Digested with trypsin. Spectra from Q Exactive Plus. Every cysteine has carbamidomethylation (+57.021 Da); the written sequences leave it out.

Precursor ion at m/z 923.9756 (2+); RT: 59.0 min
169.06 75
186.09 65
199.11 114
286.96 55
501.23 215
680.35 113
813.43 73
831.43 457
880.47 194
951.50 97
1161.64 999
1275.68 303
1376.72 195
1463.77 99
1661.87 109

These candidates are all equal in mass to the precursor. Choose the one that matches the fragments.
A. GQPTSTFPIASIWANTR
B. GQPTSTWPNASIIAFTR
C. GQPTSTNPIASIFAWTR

It's C: GQPTSTNPIASIFAWTR. Tally of matched b and y ions: 6 for A, 6 for B and 10 for C.

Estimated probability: 0.99
Peak assignments:
  169.06 b(2)-17
  186.09 b(2)
  199.11 internal PT
  501.23 internal PTSTN
  680.35 y(5)
  831.43 y(15)^2
  880.47 y(7)
  951.50 y(8)
  1161.64 y(10)
  1275.68 y(11)
  1376.72 y(12)
  1463.77 y(13)
  1661.87 y(15)